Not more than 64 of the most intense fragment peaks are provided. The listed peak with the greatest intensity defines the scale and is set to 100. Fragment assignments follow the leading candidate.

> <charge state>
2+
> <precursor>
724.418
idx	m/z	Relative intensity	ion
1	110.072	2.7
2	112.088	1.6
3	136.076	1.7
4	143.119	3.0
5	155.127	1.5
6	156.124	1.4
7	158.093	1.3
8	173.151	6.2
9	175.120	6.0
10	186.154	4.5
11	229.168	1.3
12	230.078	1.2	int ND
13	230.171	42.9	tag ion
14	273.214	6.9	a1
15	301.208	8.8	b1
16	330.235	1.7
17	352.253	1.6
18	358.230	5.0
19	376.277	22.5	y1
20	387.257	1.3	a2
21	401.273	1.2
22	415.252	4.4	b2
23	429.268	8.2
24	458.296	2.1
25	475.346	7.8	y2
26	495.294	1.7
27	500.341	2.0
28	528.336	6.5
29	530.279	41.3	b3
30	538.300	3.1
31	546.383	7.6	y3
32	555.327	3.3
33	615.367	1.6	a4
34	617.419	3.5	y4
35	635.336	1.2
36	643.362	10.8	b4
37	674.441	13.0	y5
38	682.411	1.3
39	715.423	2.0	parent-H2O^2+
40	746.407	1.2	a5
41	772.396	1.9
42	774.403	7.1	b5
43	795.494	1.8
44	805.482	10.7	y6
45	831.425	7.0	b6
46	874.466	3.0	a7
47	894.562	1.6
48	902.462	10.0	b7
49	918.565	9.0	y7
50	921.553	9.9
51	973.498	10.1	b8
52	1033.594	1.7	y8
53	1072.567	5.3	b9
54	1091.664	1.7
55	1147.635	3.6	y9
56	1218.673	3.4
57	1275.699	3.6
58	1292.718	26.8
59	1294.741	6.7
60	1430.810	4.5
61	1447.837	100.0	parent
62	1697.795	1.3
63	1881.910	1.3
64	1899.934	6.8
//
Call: [+229.1629]-ANDIMGAAVK[+229.1629]
Confidence: 99%
Other candidates: n/a
Mods: a TMT 6/10/11-plex tag on the N-terminus and a TMT 6/10/11-plex tag on K10
Chemical formula: C57[13C]8H112N14[15N]2O18S
Backbone bonds with an ion: 9 of 9
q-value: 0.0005
Protein: ABC transporter permease (H16_A3022, Q0K7C4)
Residues: 251-260
Species: Cupriavidus necator
Measured neutral mass: 1446.821 Da
Stretches of unproven order: none

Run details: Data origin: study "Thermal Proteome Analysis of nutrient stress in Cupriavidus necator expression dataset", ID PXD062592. Organism: Cupriavidus necator H16. Conditions of this sample: strain: H16; material: cells. Proteins were proteolysed with trypsin. The instrument was Q Exactive. Fragments with a clear isotope pattern were recalculated as singly charged ions.